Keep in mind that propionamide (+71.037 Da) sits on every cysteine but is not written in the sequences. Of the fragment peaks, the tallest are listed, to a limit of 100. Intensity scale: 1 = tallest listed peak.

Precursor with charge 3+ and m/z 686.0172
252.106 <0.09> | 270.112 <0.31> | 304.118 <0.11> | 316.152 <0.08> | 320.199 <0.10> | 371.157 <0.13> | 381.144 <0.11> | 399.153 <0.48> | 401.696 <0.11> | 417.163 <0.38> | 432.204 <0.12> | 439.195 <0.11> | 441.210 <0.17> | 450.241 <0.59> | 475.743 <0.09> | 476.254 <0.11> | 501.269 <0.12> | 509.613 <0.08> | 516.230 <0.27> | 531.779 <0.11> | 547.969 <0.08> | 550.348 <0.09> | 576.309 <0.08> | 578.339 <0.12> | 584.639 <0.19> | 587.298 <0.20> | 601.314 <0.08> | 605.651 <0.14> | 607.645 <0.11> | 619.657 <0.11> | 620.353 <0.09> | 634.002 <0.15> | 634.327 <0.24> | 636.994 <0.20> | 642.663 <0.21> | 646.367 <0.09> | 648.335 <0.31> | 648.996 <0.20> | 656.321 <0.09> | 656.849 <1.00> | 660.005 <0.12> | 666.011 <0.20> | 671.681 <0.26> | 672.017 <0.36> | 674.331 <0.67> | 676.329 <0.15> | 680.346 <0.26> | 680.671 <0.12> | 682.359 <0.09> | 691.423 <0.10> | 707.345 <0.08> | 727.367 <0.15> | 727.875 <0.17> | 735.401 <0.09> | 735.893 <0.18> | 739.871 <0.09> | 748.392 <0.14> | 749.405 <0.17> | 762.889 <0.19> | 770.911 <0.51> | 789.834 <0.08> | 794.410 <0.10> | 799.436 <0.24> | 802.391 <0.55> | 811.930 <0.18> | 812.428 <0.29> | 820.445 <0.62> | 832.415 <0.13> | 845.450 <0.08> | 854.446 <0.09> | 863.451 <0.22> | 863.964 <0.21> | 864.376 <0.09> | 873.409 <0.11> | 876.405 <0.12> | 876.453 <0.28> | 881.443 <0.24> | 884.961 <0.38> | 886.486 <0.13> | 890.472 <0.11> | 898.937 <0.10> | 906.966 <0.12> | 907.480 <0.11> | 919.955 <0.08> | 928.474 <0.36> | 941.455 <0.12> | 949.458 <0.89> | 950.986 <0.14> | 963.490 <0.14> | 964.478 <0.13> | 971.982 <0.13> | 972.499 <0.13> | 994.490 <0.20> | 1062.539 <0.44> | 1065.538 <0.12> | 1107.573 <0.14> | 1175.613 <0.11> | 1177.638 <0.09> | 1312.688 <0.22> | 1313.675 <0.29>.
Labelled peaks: none
Ranking: no confident match
Neutral mass: 2055.030 Da

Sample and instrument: Biological source: Homo sapiens. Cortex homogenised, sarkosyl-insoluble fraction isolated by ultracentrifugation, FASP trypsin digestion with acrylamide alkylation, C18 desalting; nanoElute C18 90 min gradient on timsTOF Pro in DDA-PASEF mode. The sample: material: cerebral cortex; clinical group: Alzheimer disease; extract: sarkosyl-insoluble fraction. Proteins were proteolysed with trypsin. Measurements were performed with timsTOF Pro as the instrument.